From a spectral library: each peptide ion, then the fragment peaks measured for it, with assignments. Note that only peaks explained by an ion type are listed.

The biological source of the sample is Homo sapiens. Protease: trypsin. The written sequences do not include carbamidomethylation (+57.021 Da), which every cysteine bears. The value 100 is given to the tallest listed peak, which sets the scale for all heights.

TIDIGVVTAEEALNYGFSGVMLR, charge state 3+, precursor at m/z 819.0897
866.452 [100] y8
120.081 [56] imm F
187.144 [54] a2
1143.567 [51] y10
136.076 [40] imm Y
1029.516 [27] y9
809.436 [24] y7
330.168 [21] b3
662.352 [21] y6
175.119 [20] y1
201.125 [19] VT internal
1327.693 [18] y12
215.139 [17] b2
575.340 [15] y5
500.271 [13] b5
Est. probability: 0.99

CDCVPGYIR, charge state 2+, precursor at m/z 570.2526
605.340 [100] y5
436.095 [26] b3
864.439 [23] y7
133.043 [16] a1
276.065 [15] b2
704.408 [12] y6
979.467 [9] y8
175.119 [7] y1
588.315 [7] y5-NH3
508.288 [4] y4
318.145 [4] PGY internal
408.100 [3] a3
248.070 [2] a2
288.203 [2] y2
431.230 [2] PGYI internal
418.085 [1] b3-H2O
258.055 [1] b2-H2O
136.075 [1] imm Y
155.082 [1] PG internal
Est. probability: 0.99

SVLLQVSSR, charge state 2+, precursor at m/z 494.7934
802.477 [100] y7
576.309 [89] y5
159.113 [88] a2
689.394 [87] y6
187.108 [60] b2
448.251 [32] y4
300.192 [28] b3
199.180 [19] LL-CO internal
349.183 [15] y3
175.119 [13] y1
559.288 [12] y5-NH3
227.176 [8] LL internal
242.150 [7] LQ internal
558.301 [7] y5-H2O
355.235 [5] LLQ internal
262.151 [4] y2
279.653 [4] y5-H2O^2+
332.157 [3] y3-NH3
158.092 [3] y1-NH3
672.368 [3] y6-NH3
345.200 [3] y6^2+
200.139 [2] QV-CO internal
288.658 [2] y5^2+
671.384 [2] y6-H2O
431.225 [2] y4-NH3
413.277 [2] b4
282.181 [2] b3-H2O
185.165 [2] VL-CO internal
228.134 [2] QV internal
430.244 [1] y4-H2O
169.098 [1] b2-H2O
245.126 [1] y2-NH3
385.282 [1] a4
213.161 [1] VL internal
401.743 [1] y7^2+
Est. probability: 0.99